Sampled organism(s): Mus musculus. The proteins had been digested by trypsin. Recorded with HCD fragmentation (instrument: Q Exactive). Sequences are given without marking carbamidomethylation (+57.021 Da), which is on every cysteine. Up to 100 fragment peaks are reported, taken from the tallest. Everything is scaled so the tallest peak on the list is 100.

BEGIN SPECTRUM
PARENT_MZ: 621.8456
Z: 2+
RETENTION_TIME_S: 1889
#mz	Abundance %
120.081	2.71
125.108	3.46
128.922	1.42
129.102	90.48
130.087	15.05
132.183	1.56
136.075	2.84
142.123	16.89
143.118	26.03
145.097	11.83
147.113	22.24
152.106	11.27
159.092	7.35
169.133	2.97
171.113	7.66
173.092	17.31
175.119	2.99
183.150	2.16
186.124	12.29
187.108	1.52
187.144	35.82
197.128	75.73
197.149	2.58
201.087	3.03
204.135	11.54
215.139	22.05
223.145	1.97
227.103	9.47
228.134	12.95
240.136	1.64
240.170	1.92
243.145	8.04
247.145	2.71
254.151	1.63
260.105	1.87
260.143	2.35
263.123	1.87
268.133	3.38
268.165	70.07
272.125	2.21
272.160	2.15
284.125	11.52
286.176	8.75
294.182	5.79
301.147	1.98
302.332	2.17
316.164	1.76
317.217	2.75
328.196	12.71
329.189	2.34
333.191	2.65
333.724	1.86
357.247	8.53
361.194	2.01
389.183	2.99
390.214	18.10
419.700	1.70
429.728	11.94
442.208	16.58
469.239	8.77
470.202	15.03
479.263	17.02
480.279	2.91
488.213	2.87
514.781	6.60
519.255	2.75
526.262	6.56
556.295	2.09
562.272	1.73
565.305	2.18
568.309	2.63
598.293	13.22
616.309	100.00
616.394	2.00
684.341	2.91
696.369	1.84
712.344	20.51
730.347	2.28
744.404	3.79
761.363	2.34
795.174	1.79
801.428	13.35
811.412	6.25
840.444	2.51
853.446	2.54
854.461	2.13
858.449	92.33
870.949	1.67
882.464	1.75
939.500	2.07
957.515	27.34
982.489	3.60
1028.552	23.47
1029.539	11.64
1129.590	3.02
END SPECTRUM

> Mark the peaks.
147.113 [y1 +K]; 333.191 [y2 +W]; 390.214 [y3 +G]; 519.255 [y4 +E]; 616.309 [y5 +P]; 744.404 [y6 +K]; 801.428 [y7 +G]; 858.449 [y8 +G]; 429.728 [y8^2+]; 957.515 [y9 +V]; 479.263 [y9^2+]; 1028.552 [y10 +A]; 514.781 [y10^2+]; 1129.590 [y11 +T]; 565.305 [y11^2+]; 215.139 [b2 +LT]; 286.176 [b3 +A]; 129.102 [y1-H2O]; 130.087 [y1-NH3]; 316.164 [y2-NH3]; 598.293 [y5-H2O]; 840.444 [y8-H2O]; 939.500 [y9-H2O]; 556.295 [y11-H2O^2+]; 197.128 [b2-H2O]; 268.165 [b3-H2O]; 187.144 [a2]; 143.118 [AV-CO internal]; 145.097 [TA-CO internal]; 171.113 [AV internal]; 173.092 [TA internal]; 186.124 [GK internal]; 227.103 [PE internal]; 228.134 [AVG internal]; 243.145 [GGK internal]; 254.151 [TAV-H2O internal]; 272.160 [TAV internal]; 284.125 [PEG internal]; 470.202 [PEGW internal]; 159.092 [immonium W]

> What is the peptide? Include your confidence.
LTAVGGKPEGWK
Posterior probability: 99%

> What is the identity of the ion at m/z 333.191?
It is y2 at m/z 333.191: the last 2 residues (WK), charge 1+.

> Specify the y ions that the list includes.
y1, y2, y3, y4, y5, y6, y7, y8, y9, y10 and y11.

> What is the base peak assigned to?
The peak at m/z 616.309 is the ion y5, which here means the last 5 residues (PEGWK), charge 1+.

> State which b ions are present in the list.
b2 and b3.